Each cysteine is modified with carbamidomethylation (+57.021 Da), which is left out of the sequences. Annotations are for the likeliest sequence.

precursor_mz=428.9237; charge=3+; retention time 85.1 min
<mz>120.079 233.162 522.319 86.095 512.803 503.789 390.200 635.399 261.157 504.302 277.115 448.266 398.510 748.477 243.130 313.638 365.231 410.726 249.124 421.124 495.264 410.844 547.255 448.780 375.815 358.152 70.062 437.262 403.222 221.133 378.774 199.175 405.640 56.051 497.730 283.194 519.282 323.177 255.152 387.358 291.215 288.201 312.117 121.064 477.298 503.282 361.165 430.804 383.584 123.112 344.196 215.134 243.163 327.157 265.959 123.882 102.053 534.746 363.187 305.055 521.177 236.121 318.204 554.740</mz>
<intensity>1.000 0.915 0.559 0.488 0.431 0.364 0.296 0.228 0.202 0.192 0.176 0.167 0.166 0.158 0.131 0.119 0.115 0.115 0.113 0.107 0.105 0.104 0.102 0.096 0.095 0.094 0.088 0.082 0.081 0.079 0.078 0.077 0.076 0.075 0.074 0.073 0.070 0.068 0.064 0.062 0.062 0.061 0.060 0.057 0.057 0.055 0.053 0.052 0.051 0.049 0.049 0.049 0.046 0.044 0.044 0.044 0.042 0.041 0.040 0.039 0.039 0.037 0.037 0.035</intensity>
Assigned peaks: 288.201 -> y2 +IR, 522.319 -> y4 +PH, 635.399 -> y5 +L, 318.204 -> y5(2+), 748.477 -> y6 +I, 512.803 -> y8(2+) +EF, 261.157 -> b2 +FL, 390.200 -> b3 +E, 504.302 -> y4-H2O, 503.789 -> y8-H2O(2+), 233.162 -> a2, 249.124 -> internal EF-CO, 277.115 -> internal EF, 503.282 -> internal LEFI, 86.095 -> imm L/I, 120.079 -> imm F
Call: FLEFILPHIR
Certainty: 99%
Formula: C64H97N15O13
Calculated monoisotopic mass: 1283.7390 Da
Precursor error: +8.0 ppm
Cleavages seen: 6 of 9
Measured neutral mass: 1283.749 Da
Order taken from the database: F1-L2, P7-H8, I9-R10

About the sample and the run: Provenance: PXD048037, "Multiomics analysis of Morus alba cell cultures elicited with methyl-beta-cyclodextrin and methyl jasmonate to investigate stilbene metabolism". The biological source of the sample is Morus alba. Enzymatic digestion was performed using trypsin. Acquisition details: instrument 6550 iFunnel Q-TOF LC/MS, fragmentation CID.